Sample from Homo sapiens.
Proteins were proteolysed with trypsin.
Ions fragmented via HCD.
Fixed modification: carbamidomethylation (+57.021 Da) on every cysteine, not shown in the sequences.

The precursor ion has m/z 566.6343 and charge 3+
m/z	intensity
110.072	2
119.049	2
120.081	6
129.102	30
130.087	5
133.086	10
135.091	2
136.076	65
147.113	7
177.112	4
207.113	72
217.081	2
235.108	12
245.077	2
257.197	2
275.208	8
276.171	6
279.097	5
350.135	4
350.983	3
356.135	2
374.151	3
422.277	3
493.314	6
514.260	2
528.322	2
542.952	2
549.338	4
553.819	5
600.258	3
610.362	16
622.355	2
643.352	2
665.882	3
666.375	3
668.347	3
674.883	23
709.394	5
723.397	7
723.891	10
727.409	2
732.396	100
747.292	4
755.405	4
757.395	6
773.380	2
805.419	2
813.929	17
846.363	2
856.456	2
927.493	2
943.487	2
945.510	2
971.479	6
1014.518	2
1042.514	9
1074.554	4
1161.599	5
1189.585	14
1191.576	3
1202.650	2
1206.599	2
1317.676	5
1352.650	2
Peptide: AYDELRLQSEAFKK
Match confidence: 0.99
Lower-ranked matches: none
Modifications: none
Formula: C76H120N20O24
Theoretical neutral mass: 1696.8784 Da
Cleavages seen: 11 of 13
Source protein: Coiled-coil domain-containing protein 89 (CCDC89, Q8N998)
Position in protein: 340-353
Organism: Homo sapiens
Order not fixed by the main ion series: R6-Q8
Matched peaks:
110.072	2	?
119.049	2	?
120.081	6	imm. F
129.102	30	y1-H2O
130.087	5	y1-NH3
133.086	10	?
135.091	2	?
136.076	65	imm. Y
147.113	7	y1
177.112	4	?
207.113	72	a2
217.081	2	internal SE
235.108	12	b2
245.077	2	internal DE
257.197	2	y2-H2O
275.208	8	y2
276.171	6	internal FK
279.097	5	internal YD
350.135	4	b3
350.983	3	?
356.135	2	?
374.151	3	?
422.277	3	y3
493.314	6	y4
514.260	2	internal DELR
528.322	2	?
542.952	2	y13+++
549.338	4	?
553.819	5	y9++
600.258	3	?
610.362	16	y10++
622.355	2	y5
643.352	2	?
665.882	3	y11-H2O++
666.375	3	y11-NH3++
668.347	3	?
674.883	23	y11++
709.394	5	y6
723.397	7	y12-H2O++
723.891	10	y12-NH3++
727.409	2	?
732.396	100	y12++
747.292	4	?
755.405	4	?
757.395	6	?
773.380	2	?
805.419	2	y13-NH3++
813.929	17	y13++
846.363	2	?
856.456	2	?
927.493	2	?
943.487	2	?
945.510	2	?
971.479	6	?
1014.518	2	?
1042.514	9	?
1074.554	4	?
1161.599	5	?
1189.585	14	?
1191.576	3	?
1202.650	2	?
1206.599	2	?
1317.676	5	?
1352.650	2	?